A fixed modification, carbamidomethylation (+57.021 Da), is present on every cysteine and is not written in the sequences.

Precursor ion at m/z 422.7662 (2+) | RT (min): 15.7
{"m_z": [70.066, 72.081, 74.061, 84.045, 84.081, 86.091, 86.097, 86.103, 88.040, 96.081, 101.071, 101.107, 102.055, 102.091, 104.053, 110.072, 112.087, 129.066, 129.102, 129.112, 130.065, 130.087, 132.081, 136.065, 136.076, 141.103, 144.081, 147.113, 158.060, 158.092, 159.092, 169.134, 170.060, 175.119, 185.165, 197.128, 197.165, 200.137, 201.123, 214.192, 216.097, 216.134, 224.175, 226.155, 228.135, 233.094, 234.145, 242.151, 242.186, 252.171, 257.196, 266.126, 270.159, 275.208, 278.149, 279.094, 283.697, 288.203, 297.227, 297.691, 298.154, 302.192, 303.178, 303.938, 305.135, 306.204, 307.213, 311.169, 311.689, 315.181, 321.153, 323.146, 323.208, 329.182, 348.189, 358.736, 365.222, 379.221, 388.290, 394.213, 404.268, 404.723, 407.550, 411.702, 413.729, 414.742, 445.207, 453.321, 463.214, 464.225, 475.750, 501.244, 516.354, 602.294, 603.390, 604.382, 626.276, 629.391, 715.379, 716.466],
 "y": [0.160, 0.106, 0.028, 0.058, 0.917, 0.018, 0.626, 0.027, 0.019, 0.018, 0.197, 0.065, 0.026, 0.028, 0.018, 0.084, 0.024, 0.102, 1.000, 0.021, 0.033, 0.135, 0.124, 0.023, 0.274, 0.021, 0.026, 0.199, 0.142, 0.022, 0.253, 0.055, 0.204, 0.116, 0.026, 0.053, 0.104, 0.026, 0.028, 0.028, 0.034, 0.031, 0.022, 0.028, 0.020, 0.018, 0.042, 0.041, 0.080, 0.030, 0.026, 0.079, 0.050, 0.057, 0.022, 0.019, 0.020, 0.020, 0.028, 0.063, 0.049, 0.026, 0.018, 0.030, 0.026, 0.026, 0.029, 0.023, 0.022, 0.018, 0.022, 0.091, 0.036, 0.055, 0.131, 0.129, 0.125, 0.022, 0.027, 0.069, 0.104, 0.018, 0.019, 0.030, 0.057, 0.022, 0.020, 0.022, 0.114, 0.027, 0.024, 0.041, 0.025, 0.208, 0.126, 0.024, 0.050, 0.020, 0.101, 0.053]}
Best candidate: GALSQLKK - almost certain
Modified residues: none
Formula: C37H69N11O11
Calculated mass: 843.5178 Da
Cleavages seen: 6 of 7
Protein's organism: Mus musculus
Measured neutral mass: 843.518 Da
Order not fixed by the main ion series: G1-A2
What each peak is:
* 84.05 = Q-NH3 immonium
* 84.08 = K-NH3 immonium
* 86.10 = L/I immonium
* 101.07 = a2
* 101.11 = K immonium
* 129.07 = b2
* 129.10 = y1-H2O
* 130.09 = y1-NH3
* 147.11 = y1
* 242.15 = b3
* 257.20 = y2-H2O
* 275.21 = y2
* 302.19 = y5^2+
* 311.17 = b4-H2O
* 329.18 = b4
* 358.74 = y6^2+
* 388.29 = y3
* 516.35 = y4
* 603.39 = y5
* 716.47 = y6

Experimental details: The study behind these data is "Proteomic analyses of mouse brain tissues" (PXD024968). The sample was prepared from Mus musculus. Digestion: trypsin. Instrument: Q Exactive HF (fragmentation by HCD).